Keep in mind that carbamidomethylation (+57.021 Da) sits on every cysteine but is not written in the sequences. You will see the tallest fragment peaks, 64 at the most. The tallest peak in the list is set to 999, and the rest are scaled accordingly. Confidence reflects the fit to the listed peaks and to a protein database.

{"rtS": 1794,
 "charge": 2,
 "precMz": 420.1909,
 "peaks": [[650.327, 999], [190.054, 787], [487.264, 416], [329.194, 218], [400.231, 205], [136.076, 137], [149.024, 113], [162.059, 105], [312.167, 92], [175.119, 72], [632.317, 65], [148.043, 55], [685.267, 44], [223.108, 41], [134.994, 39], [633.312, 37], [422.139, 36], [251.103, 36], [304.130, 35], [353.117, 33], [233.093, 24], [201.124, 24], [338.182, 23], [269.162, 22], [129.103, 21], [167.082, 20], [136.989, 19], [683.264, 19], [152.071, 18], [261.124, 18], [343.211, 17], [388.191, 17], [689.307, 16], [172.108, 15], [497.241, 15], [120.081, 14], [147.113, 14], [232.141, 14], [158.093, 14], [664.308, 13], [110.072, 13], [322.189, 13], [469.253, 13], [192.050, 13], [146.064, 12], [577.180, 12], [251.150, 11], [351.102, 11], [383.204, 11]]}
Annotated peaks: 175.119 [y1] | 232.141 [y2] | 329.194 [y3] | 400.231 [y4] | 487.264 [y5] | 650.327 [y6] | 190.054 [b1] | 353.117 [b2] | 158.093 [y1-NH3] | 312.167 [y3-NH3] | 383.204 [y4-NH3] | 469.253 [y5-H2O] | 632.317 [y6-H2O] | 422.139 [b3-H2O] | 162.059 [a1] | 388.191 [precursor-CH4SO(2+)] | 223.108 [internal YS-CO] | 233.093 [internal YS-H2O] | 251.103 [internal YS] | 136.076 [imm. Y]
Sequence: (ac)-M(ox)YSAPGR
Probability: 99%
Molecular formula: C35H54N10O12S | Calculated mass: 838.3643 Da | Precursor mass error: +3.5 ppm | Explained intensity: 83% | Protein: Proteasome subunit beta type-1 (PSMB1, P20618) | Species: Homo sapiens | Observed mass: 838.367 Da | Order taken from the database: none

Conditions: The origin of the sample is Homo sapiens. Fragmentation was carried out by HCD.